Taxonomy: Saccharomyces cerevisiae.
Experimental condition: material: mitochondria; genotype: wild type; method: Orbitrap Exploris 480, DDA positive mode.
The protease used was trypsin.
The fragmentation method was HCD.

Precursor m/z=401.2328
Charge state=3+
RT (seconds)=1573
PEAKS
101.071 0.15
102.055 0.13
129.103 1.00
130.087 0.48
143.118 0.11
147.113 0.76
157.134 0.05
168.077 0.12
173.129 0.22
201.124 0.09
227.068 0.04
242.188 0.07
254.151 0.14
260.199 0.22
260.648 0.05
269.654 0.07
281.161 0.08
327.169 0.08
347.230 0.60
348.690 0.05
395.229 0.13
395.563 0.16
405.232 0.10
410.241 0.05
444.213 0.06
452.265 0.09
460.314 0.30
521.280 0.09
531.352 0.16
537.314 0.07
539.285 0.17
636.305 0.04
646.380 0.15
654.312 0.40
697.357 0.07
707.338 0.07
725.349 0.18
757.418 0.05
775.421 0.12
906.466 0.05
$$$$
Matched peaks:
147.113 → y1
260.199 → y2
347.230 → y3
460.314 → y4
531.352 → y5
646.380 → y6
775.421 → y7
452.265 → y8²⁺
537.314 → y10²⁺
129.103 → y1-H2O
130.087 → y1-NH3
242.188 → y2-H2O
757.418 → y7-H2O
168.077 → b2-H2O
281.161 → b3-H2O
410.241 → b4-NH3
539.285 → b5-NH3
269.654 → b5-H2O²⁺
654.312 → b6-NH3
327.169 → b6-H2O²⁺
725.349 → b7-NH3
101.071 → a1
395.229 → prec-H2O³⁺
173.129 → int(LS-CO)
201.124 → int(LS)
444.213 → int(KEDA)
102.055 → immonium E
395.563 → prec-H2O³⁺ M+1
Top candidate: QGIKEDALSLK
Certainty: almost certain, 99%
Next best: none close
Mods: none
Elemental formula: C52H92N14O18
Calculated mass: 1200.6714 Da
Precursor error: +4.3 ppm
Bond coverage: 9 of 10
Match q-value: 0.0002
Protein match: Mitochondrial outer membrane protein OM45 (OM45, P16547)
Protein's organism: Saccharomyces cerevisiae
Observed mass: 1200.677 Da
Residues the ladder does not order: G2-I3